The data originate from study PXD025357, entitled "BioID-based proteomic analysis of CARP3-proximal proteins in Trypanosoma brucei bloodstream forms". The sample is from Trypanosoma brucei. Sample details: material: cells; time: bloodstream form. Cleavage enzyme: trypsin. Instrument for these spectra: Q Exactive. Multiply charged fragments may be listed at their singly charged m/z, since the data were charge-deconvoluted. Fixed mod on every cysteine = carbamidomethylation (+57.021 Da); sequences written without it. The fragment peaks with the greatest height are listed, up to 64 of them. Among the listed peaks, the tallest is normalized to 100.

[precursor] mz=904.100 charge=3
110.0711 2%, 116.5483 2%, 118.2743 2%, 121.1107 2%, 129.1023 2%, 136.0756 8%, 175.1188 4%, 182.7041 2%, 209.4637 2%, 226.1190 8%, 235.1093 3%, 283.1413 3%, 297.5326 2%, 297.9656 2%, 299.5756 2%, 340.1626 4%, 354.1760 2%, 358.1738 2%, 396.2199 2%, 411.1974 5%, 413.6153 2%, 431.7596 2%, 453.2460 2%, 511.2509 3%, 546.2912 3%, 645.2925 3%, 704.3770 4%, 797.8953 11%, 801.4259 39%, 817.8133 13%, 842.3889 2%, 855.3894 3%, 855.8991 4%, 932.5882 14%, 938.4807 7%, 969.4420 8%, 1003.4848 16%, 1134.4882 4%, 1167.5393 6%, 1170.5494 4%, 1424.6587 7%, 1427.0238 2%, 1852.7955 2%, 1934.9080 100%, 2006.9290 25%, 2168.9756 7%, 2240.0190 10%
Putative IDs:
#1 IGGGSVAYAPQGLDGAEGGDHPPTVTMR (fairly confident, 90%)
PTMs: none; Explained intensity: 71%; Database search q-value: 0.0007; Protein: Present in the outer mitochondrial membrane proteome 10 (Tb11.01.4740, Q382L8); Taxon: Trypanosoma brucei; Precursor neutral mass: 2709.278 Da
Peak assignments: 110.07 -> imm H | 136.08 -> imm Y | 175.12 -> y1 | 226.12 -> int. PQ | 235.11 -> int. AY | 283.14 -> int. PQG | 354.18 -> b5-H2O | 453.25 -> b6-H2O | 511.25 -> int. PQGLD | 704.38 -> y6 | 801.43 -> y7 | 855.39 -> y17++ | 938.48 -> y8 | 1003.48 -> y20++ | 1167.54 -> y11 | 1424.66 -> y14 | 1934.91 -> y19 | 2006.93 -> b22 | 2168.98 -> y21 | 2240.02 -> y22